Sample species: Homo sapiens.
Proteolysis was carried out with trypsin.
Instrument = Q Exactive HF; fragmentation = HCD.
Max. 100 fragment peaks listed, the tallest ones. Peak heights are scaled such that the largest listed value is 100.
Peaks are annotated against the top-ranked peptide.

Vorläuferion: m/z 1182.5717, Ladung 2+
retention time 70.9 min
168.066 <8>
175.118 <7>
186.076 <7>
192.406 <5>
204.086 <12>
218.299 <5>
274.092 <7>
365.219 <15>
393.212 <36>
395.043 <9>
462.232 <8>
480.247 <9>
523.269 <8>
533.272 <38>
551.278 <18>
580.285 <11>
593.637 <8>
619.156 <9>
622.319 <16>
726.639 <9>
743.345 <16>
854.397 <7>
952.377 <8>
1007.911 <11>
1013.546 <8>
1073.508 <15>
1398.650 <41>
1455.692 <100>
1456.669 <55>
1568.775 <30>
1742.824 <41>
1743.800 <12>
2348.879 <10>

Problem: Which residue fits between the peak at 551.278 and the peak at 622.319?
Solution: With a residue mass of 71.037, alanine (A) matches the gap of 71.041.

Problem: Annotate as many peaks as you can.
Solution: 175.118 y1, 365.219 a4, 393.212 b4, 462.232 b5-H2O, 480.247 b5, 523.269 y4, 533.272 b6-H2O, 551.278 b6, 580.285 y5, 622.319 b7, 743.345 y6, 1073.508 y9, 1398.650 y12, 1455.692 y13, 1568.775 y14, 1742.824 y15

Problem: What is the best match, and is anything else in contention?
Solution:
1. [Gln->pyro-Glu]-QPALSAAC[Propionamide]LGPEVTTQYGGQYR [high]

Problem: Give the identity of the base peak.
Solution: Peak at m/z 1455.692, assigned y13: the last 13 residues (GPEVTTQYGGQYR), charge 1+.

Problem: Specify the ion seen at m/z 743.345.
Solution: That peak, m/z 743.345, is y6: the last 6 residues (YGGQYR), charge 1+.